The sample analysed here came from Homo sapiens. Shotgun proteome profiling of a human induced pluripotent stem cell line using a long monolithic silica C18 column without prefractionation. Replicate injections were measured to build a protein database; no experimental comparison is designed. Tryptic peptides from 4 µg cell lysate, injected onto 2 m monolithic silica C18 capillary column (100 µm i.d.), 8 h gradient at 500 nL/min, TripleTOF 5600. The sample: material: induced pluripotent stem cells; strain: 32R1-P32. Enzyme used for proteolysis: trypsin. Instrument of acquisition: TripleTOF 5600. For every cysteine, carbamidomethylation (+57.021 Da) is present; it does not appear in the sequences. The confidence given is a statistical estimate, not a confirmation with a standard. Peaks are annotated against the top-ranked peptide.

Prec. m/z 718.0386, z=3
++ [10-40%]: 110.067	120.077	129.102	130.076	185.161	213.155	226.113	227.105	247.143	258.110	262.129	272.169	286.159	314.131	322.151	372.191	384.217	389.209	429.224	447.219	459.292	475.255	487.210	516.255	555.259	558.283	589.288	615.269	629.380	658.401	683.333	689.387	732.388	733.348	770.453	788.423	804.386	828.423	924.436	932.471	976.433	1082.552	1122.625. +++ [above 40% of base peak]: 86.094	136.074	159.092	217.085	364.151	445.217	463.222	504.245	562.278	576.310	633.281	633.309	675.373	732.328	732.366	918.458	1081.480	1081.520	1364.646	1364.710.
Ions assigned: imm(L/I) (86.09); y1-H2O (129.10); imm(Y) (136.07); imm(W) (159.09); internal SEF (364.15); y3-NH3 (372.19); y3 (389.21); internal SEFV (463.22); y4-NH3 (487.21); y4 (504.25); b5-H2O (558.28); b5 (576.31); y5-H2O (615.27); y5 (633.28); b6 (675.37); y6 (732.37); b7-H2O (770.45); y15-NH3 2+ (918.46); y8 (1081.48); y11 (1364.65)
Suggested sequence: VISEFVIPSVYWVEDQNK (very likely, 90%)
Elemental formula: C101H150N22O30 | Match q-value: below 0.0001 | Organism: Homo sapiens | Measured neutral mass: 2151.094 Da | Residues whose order the peaks leave open: V1-F5, P8-V10, Y11-W12, Q16-K18